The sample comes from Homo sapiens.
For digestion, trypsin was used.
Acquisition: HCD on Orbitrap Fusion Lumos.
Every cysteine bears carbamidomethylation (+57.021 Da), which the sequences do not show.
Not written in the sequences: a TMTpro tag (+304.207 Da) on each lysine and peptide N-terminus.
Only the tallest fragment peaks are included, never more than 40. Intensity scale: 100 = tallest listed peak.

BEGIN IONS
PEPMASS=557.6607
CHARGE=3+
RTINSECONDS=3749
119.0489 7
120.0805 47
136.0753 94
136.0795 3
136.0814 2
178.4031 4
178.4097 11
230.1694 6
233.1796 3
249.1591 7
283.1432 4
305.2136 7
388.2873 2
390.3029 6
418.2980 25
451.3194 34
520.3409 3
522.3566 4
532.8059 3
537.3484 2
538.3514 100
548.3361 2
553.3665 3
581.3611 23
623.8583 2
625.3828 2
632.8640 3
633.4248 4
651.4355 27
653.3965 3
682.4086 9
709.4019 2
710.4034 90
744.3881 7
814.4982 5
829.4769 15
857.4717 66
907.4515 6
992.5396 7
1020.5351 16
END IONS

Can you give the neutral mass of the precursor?
(m/z − 1.00728) × 3 = 1669.960 Da.

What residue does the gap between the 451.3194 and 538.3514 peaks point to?
The residue matching the gap of 87.0320 is serine (S), residue mass 87.0320.

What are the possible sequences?
LYEFYLSK
Conf.: very strong, 99%

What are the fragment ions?
y(2): 538.3514
immonium Y: 136.0753
b(3): 710.4034
b(4): 857.4717
immonium F: 120.0805
y(1): 451.3194
y(3): 651.4355
b(1): 418.2980
b(2): 581.3611
b(5): 1020.5351
a(4): 829.4769
a(3): 682.4086
intact tag: 305.2136
a(5): 992.5396
a(1): 390.3029
y(4): 814.4982
y(3)-18: 633.4248
y(2)-18: 520.3409
a(2): 553.3665

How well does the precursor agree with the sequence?
By calculation the m/z is 557.6598, which means an error of +1.6 ppm.

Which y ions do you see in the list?
y1, y2, y3 and y4.

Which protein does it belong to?
Zinc finger MYM-type protein 4 (ZMYM4, Q5VZL5), residues 1472 to 1479.